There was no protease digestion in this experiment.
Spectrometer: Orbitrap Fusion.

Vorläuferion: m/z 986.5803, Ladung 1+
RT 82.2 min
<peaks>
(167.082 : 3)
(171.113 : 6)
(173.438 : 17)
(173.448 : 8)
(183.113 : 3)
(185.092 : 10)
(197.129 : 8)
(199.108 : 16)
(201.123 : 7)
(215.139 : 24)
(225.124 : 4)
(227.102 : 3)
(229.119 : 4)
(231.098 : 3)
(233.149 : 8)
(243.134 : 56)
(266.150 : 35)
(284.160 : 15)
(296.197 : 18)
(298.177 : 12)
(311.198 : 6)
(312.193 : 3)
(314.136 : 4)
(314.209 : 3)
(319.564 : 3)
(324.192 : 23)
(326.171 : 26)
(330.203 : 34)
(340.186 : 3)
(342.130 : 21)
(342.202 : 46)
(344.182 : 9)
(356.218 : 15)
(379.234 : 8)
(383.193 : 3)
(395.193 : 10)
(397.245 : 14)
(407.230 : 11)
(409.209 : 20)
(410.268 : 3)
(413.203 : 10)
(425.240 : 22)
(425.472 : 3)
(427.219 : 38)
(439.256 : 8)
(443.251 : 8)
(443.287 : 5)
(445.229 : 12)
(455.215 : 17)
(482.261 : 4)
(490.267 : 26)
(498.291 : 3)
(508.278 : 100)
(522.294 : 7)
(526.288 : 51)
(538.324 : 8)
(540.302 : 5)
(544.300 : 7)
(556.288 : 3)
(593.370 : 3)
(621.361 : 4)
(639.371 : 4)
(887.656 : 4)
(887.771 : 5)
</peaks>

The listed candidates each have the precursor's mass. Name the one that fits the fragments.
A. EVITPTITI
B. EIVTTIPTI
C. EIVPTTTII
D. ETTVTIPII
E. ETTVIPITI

The answer is EIVTTIPTI, option B. Matched b and y ion counts: 5 for A, 7 for B, 4 for C, 1 for D and 4 for E.

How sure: 0.99
Ion assignments: {"b2": 243.134, "b5-H2O": 526.288, "b3": 342.202, "y3": 330.203, "a2": 215.139, "b4-H2O": 425.240, "y2": 233.149, "b4": 443.251, "b5": 544.300, "y4": 443.287, "b6-H2O": 639.371, "a3": 314.209, "y3-H2O": 312.193}